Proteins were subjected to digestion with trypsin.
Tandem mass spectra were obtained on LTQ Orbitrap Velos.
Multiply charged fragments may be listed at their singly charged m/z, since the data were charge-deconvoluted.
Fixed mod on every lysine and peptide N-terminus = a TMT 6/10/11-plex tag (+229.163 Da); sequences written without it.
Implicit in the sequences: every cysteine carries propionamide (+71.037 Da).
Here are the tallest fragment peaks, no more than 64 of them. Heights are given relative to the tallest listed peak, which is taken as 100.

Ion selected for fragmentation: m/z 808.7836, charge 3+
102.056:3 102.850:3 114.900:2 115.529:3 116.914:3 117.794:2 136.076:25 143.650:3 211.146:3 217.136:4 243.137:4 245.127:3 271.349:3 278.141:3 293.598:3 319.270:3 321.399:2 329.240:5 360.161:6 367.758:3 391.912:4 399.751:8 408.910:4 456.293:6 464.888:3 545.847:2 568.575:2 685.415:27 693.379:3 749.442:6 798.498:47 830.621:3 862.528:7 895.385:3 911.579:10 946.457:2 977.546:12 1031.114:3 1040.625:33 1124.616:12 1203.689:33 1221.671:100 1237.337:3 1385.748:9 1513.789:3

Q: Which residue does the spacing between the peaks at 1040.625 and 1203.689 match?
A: Gap 163.064: tyrosine (Y), residue mass 163.063.

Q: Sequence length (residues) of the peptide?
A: Number of residues: 19.

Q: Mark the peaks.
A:
| m/z | ion |
|---|---|
| 749.442 | y6 |
| 862.528 | y7 |
| 977.546 | y8 |
| 1124.616 | y9 |
| 1221.671 | y10 |
| 1513.789 | y12 |
| 329.240 | b1 |
| 685.415 | b5 |
| 798.498 | b6 |
| 911.579 | b7 |
| 1040.625 | b8 |
| 1203.689 | b9 |
| 243.137 | int IE |
| 360.161 | int PFD |
| 102.056 | immonium E |
| 136.076 | immonium Y |

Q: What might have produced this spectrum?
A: VPTTGIIEYPFDLQSVIFR
How sure: 99%
Lower-ranked matches: none

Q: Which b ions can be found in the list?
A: b1, b5, b6, b7, b8 and b9.